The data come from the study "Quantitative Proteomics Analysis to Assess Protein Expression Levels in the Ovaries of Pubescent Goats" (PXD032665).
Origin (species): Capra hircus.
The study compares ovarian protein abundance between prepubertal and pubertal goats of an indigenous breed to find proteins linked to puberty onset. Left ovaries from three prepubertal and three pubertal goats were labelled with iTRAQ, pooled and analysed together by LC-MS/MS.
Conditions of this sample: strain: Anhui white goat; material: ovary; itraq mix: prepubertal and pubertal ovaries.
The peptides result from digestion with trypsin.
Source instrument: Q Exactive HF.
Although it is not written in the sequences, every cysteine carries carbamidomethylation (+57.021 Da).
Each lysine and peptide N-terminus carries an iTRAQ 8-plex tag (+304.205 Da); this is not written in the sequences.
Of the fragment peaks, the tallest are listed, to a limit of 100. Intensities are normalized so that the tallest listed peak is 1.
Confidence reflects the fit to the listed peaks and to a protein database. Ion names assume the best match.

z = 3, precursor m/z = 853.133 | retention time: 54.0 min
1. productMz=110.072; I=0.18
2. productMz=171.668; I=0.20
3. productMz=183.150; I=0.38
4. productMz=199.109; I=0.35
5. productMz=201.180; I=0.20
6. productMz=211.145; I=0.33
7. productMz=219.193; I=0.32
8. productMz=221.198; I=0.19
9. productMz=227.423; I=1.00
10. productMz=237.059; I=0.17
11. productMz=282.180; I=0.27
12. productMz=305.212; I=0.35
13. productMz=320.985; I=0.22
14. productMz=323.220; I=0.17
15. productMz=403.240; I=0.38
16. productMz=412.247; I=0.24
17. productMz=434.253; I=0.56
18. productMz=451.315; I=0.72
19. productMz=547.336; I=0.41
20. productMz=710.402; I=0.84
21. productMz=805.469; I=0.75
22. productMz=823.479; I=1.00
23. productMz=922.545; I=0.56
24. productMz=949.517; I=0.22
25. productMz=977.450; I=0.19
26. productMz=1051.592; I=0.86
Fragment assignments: y1 = 451.32 | y4 = 805.47 | y4^2 = 403.24 | y6 = 949.52 | b1 = 434.25 | b2 = 547.34 | b3 = 710.40 | b4 = 823.48 | b5 = 922.55 | b6 = 1051.59 | internal-PL = 211.15 | internal-PLA = 282.18 | intact tag = 305.21
Leading candidate: EIYLVEPLAFEGSPEQK
Estimated probability: 0.99
Molecular formula: C104[13C]14H185N25[15N]2O35; Monoisotopic mass: 2556.3937 Da; Intensity explained: 65%; Bonds covered: 9 of 16; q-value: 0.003; Protein's organism: Capra hircus; Order not fixed by the main ion series: P7-E11, G12-S13, P14-Q16